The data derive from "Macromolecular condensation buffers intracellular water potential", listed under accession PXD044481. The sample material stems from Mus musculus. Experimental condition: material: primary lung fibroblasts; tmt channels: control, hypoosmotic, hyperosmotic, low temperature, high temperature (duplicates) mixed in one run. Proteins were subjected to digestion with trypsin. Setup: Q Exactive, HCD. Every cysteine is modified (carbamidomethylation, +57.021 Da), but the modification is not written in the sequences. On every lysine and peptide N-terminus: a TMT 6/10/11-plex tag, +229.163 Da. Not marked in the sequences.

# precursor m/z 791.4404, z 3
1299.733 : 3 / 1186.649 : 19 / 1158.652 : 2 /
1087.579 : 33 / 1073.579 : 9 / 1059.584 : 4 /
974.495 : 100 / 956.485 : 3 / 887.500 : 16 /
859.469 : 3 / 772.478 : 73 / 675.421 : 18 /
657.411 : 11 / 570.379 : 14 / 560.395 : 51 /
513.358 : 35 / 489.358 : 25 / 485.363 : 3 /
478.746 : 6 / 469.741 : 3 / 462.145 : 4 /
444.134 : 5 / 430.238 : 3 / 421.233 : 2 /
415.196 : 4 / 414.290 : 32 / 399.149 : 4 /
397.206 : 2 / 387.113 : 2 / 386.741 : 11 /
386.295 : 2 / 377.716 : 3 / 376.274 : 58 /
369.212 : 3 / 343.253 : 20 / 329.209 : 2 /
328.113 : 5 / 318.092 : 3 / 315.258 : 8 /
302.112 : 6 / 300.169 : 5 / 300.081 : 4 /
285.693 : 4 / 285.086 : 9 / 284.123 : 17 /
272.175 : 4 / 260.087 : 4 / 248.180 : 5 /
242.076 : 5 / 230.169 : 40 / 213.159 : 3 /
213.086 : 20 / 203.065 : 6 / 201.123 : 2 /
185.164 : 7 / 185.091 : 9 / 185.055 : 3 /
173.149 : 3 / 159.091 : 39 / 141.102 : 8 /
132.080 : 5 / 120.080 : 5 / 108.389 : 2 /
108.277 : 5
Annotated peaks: 376.27 y1, 489.36 y2, 560.40 y3, 675.42 y4, 772.48 y5, 386.74 y5^2+, 887.50 y6, 1073.58 y7, 343.25 b1, 414.29 b2, 513.36 b3, 570.38 b4, 657.41 b5, 859.47 b7, 974.50 b8, 1087.58 b9, 1186.65 b10, 1299.73 b11, 329.21 y4-H2O^2+, 956.49 b8-H2O, 315.26 a1, 386.30 a2, 485.36 a3, 1059.58 a9, 1158.65 a10, 185.06 internal SD-H2O, 185.09 internal DP-CO, 185.16 internal LV-CO, 203.07 internal SD, 213.09 internal DP, 213.16 internal LV, 242.08 internal GSD-H2O, 260.09 internal GSD, 272.18 internal IW-CO, 284.12 internal PDA, 300.08 internal DSD-H2O, 300.17 internal IW, 302.11 internal WD, 318.09 internal DSD, 328.11 internal DPD, 397.21 internal PDAL, 399.15 internal DPDA, 415.20 internal IWD, 159.09 Imm-W, 230.17 tag ion
Call: IAVGSDSDLVIWDPDALK (high, 99%)
Modifications: only the fixed ones
Error: -2.0 ppm
Backbone bonds with an ion: 16 of 17
Protein: Dihydropyrimidinase-related protein 3 (Dpysl3, Q62188)
Residues: 401-418
Measured neutral mass: 2371.299 Da